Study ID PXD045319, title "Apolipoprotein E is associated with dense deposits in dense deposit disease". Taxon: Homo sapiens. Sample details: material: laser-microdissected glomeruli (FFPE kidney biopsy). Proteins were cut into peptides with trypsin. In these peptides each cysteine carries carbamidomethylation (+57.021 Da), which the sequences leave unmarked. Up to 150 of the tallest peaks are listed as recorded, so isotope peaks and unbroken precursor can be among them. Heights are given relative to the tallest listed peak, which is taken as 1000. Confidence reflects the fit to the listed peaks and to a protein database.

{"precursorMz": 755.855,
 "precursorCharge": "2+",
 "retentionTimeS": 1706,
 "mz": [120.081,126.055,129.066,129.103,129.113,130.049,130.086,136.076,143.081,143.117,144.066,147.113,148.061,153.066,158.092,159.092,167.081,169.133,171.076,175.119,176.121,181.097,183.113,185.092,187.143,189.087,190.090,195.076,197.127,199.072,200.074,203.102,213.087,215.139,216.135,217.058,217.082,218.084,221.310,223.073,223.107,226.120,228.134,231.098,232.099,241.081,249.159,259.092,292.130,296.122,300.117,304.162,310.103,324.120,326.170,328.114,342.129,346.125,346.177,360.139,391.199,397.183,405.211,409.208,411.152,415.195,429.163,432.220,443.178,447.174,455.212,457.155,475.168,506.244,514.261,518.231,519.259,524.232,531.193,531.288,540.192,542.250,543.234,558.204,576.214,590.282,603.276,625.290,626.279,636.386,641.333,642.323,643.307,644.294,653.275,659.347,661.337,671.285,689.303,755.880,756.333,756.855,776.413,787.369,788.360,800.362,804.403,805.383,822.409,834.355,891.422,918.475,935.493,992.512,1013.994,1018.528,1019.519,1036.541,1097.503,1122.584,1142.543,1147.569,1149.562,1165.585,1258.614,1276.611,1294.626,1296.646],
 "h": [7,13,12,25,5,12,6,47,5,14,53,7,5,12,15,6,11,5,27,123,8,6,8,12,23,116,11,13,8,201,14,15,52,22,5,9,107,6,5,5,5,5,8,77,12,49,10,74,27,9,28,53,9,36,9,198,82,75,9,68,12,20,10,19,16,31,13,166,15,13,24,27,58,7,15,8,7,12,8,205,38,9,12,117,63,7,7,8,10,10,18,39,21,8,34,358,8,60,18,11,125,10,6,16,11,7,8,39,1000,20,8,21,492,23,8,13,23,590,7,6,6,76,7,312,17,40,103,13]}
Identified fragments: 129.113: immonium R | 136.076: immonium Y | 158.092: y1-NH3 | 175.119: y1 | 176.121: y1 M+1 | 187.143: int(TL-CO) | 189.087: a2 | 190.090: a2 M+1 | 197.127: int(TL-H2O) | 199.072: b2-H2O | 200.074: b2-H2O M+1 | 203.102: int(TE-CO) | 213.087: int(TE-H2O) | 215.139: int(TL) | 217.082: b2 | 218.084: b2 M+1 | 228.134: int(QV) | 231.098: int(TE) | 232.099: int(TE) M+1 | 241.081: int(EQ(deam)-H2O) | 259.092: int(EQ(deam)) | 292.130: int(YQ) | 304.162: y2 | 328.114: b3-H2O | 342.129: int(TEQ(deam)-H2O) | 346.125: b3 | 360.139: int(TEQ(deam)) | 391.199: int(YQV) | 405.211: int(LYQ) | 415.195: y3-NH3 | 432.220: y3 | 447.174: a4 | 457.155: b4-H2O | 475.168: b4 | 514.261: y4-NH3 | 519.259: int(YQVQ) | 531.288: y4 | 558.204: b5-H2O | 576.214: b5 | 641.333: y5-H2O | 642.323: y5-NH3 | 659.347: y5 | 671.285: b6-H2O | 689.303: b6 | 804.403: y6-H2O | 805.383: y6-NH3 | 822.409: y6 | 834.355: b7-H2O | 918.475: y7-NH3 | 935.493: y7 | 1018.528: y8-H2O | 1019.519: y8-NH3 | 1036.541: y8 | 1147.569: y9-H2O | 1165.585: y9 | 1276.611: y10-H2O | 1294.626: y10
Sequence: DTEQ(deam)TLYQVQER
Conf.: confident, 99%
Modified residues: deamidation on Q4
Chemical formula: C63H99N17O26
Intensity explained: 85%
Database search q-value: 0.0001
Protein's organism: Homo sapiens
Measured neutral mass: 1509.695 Da